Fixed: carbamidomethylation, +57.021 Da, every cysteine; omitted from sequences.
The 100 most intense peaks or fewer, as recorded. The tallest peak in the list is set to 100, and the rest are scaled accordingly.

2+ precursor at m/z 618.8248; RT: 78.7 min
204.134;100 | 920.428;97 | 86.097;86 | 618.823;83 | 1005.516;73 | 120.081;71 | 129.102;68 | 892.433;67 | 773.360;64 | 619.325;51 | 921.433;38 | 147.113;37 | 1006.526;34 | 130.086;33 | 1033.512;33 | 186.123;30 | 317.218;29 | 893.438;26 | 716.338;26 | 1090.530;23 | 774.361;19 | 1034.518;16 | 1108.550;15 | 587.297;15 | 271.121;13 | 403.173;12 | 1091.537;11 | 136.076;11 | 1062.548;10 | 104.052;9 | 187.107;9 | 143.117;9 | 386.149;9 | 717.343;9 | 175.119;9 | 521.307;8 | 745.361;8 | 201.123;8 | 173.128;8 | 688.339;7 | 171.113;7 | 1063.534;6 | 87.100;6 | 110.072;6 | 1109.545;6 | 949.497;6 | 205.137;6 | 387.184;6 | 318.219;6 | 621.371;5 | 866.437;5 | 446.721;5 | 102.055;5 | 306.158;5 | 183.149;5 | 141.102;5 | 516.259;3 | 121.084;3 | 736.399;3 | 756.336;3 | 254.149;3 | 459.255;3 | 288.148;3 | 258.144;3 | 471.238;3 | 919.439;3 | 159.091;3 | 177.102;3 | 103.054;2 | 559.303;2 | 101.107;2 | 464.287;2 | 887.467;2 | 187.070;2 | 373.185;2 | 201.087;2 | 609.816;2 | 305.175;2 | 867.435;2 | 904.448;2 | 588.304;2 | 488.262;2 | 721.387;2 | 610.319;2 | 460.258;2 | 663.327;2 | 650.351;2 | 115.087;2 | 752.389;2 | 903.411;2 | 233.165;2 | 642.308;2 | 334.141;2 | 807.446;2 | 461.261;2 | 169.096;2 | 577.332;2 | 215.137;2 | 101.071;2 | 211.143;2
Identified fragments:
imm L/I: 86.097
imm L/I M+1: 87.100
imm K: 101.107
imm E: 102.055
imm M: 104.052
imm F: 120.081
imm F M+1: 121.084
y1-H2O: 129.102
y1-NH3: 130.086
int LG-CO: 143.117
y1: 147.113
int LG: 171.113
y2-H2O: 186.123
int EG: 187.070
y2-NH3: 187.107
int AE: 201.087
y2: 204.134
y2 M+1: 205.137
b2-NH3: 271.121
b2: 288.148
y3: 317.218
y3 M+1: 318.219
int EGF: 334.141
b3-NH3: 386.149
b7++: 387.184
b3: 403.173
y4: 464.287
a4: 488.262
b4: 516.259
y5: 521.307
a5: 559.303
b5: 587.297
b5 M+1: 588.304
p-H2O++: 609.816
p-H2O++ M+1: 610.319
p++: 618.823
p++ M+1: 619.325
y6: 650.351
a6: 688.339
b6: 716.338
b6 M+1: 717.343
y7: 721.387
a7: 745.361
b7-NH3: 756.336
b7: 773.360
b7 M+1: 774.361
a8: 892.433
a8 M+1: 893.438
b8: 920.428
b8 M+1: 921.433
y9: 949.497
a9: 1005.516
a9 M+1: 1006.526
b9: 1033.512
b9 M+1: 1034.518
b10: 1090.530
b10 M+1: 1091.537
Candidate: MRDIAEGFLGK
Confidence: very strong, 99%
Other contenders: none
Chemical formula: C54H89N15O16S; Error: +1.5 ppm; Intensity explained: 88%; Bonds covered: 9 of 10; Source protein: HSPA5 (MEDL_40066, A0A8S3T5E1); Species: Mytilus edulis; Order not fixed by the main ion series: M1-R2

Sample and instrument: Organism: Mytilus edulis. Conditions of this sample: material: digestive gland mitochondria; extract: phosphoprotein enrichment; treatment: hypoxia-reoxygenation (10 min anoxia, 15 min reoxygenation). The digestion used trypsin. Note that the instrument was Q Exactive.